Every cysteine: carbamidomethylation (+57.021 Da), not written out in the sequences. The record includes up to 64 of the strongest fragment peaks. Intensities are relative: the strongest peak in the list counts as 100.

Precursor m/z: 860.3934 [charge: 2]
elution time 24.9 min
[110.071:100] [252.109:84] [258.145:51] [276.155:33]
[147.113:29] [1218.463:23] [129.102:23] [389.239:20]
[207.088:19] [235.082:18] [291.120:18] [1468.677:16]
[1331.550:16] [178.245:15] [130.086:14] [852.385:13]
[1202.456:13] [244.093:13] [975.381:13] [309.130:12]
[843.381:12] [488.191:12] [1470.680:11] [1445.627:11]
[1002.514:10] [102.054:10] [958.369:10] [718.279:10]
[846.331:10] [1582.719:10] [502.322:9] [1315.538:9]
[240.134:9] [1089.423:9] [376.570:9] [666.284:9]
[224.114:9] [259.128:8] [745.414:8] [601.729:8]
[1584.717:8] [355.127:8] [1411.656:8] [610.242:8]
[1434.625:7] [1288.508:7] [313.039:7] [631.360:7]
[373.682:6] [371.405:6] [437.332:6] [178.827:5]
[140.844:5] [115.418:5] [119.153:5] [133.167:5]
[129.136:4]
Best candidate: unassigned

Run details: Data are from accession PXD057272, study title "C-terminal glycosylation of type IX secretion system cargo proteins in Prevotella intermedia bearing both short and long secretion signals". The biological source of the sample is Prevotella intermedia ATCC 25611 = DSM 20706. The sample: strain: ATCC 25611; medium: brain-heart infusion and tryptic soy broth with hemin, vitamin K and cysteine; time: 24 h growth. Digestion protease: trypsin. For these measurements the instrument was Orbitrap Fusion Lumos.